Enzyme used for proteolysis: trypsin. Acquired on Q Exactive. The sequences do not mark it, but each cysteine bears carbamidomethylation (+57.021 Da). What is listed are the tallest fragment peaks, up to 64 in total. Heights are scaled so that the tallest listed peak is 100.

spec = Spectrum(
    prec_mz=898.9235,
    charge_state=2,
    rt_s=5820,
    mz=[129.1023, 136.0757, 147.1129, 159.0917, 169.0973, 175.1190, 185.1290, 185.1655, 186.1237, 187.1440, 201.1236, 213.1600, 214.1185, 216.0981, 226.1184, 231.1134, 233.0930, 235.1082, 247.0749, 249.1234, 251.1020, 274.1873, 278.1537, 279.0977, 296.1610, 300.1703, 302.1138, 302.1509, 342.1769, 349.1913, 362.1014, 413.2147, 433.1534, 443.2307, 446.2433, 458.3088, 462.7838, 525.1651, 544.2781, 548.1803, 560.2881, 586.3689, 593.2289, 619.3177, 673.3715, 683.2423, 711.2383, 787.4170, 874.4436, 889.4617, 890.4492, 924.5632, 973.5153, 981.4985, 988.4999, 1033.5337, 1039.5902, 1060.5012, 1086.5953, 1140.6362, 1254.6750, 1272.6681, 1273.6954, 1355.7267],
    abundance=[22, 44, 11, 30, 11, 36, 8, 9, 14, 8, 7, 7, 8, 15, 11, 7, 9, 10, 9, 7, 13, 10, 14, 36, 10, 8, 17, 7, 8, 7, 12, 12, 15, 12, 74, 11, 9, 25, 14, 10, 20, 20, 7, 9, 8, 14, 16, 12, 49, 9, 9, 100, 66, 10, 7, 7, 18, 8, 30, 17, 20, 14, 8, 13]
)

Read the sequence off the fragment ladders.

Given a precursor m/z of 898.9235 and a charge of 2+, the neutral mass equals 1795.832 Da.

y ladder (C-terminus first), start = water + proton (19.018):
y1 147.1129: +128.0951 = K
y2 278.1537: +131.0408 = M
y3 349.1913: +71.0376 = A
y4 446.2433: +97.0520 = P
y5 560.2881: +114.0448 = N
y6 673.3715: +113.0834 = L/I
y7 787.4170: +114.0455 = N
y8 874.4436: +87.0266 = S
y9 973.5153: +99.0717 = V
y10 1086.5953: +113.0800 = L/I
y11 1272.6681: +186.0728 = W
Interval from the last y ion to the full peptide (MH+): 524.17 = an unread stretch

From a start of one proton (1.007), the b ions read from the N-terminal end:
b2 279.0977: +278.0904 = a gap consistent with D + Y, or F + M, or M + M(+15.99)
b4 525.1651: +246.0674 = a gap consistent with D + M
b5 711.2383: +186.0732 = W

Combined: <gap 278.0904><gap 246.0674>WLVSNLNPAMK. These steps give only the mass of each gap. Mass does not tell L from I, so L stands for either.

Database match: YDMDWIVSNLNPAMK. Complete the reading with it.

278.0904: YD, 278.090 by calculation
246.0674: MD, 246.067 by calculation
Its calculated mass is 1795.827 Da, and the precursor gives 1795.832.

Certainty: high, 99%
Fragment matches: 147.1129: y1 +K | 278.1537: y2 +M | 349.1913: y3 +A | 446.2433: y4 +P | 560.2881: y5 +N | 673.3715: y6 +L | 787.4170: y7 +N | 874.4436: y8 +S | 973.5153: y9 +V | 1086.5953: y10 +I | 1272.6681: y11 +W | 279.0977: b2 +YD | 525.1651: b4 +MD | 711.2383: b5 +W | 129.1023: y1-H2O | 1254.6750: y11-H2O | 251.1020: a2 | 169.0973: internal PA | 185.1655: internal IV-CO | 213.1600: internal IV | 247.0749: internal DM | 300.1703: internal WI | 302.1138: internal DW | 342.1769: internal NLN | 362.1014: internal DMD | 433.1534: internal MDW | 548.1803: internal DMDW | 136.0757: Imm-Y | 159.0917: Imm-W